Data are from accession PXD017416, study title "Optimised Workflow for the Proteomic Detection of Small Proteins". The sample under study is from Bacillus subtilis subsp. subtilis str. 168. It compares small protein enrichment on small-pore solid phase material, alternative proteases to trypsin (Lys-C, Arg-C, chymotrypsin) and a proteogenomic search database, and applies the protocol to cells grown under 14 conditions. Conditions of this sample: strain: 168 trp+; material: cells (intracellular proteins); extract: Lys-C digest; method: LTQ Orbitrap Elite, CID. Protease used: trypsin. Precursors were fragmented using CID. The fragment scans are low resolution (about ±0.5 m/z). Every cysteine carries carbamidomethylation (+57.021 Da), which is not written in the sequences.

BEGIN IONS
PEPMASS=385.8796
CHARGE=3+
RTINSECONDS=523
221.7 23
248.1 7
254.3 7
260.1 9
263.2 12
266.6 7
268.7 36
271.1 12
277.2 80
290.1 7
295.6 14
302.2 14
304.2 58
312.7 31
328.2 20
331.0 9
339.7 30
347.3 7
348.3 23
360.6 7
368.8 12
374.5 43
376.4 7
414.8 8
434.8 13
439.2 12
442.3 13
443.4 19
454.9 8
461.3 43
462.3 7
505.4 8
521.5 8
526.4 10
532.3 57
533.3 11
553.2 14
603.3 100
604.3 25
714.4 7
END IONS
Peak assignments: y2 248.1, y5++ 266.6, b2 271.1, b5++ 277.2, y6++ 302.2, b6++ 312.7, b3 328.2, y3 347.3, b7++ 348.3, y8++ 414.8, y9++ 443.4, b9++ 454.9, y4 461.3, y4 13C 462.3, b10++ 505.4, y10++ 521.5, y5 532.3, y5 13C 533.3, b5 553.2, y6 603.3, y6 13C 604.3, y7-NH3 714.4
Best match: NRGPQAANVTK (99%)
Calculated mass: 1154.6156 Da
Precursor error: +1.2 ppm
Cleavages seen: 9 of 10
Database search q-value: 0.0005
From protein: Cold shock protein CspB (cspB, P32081)
Residues: 55-65
Organism: Bacillus subtilis
Neutral mass: 1154.617 Da
Cleavage: one end was not made by the enzyme
Order not fixed by the main ion series: P4-Q5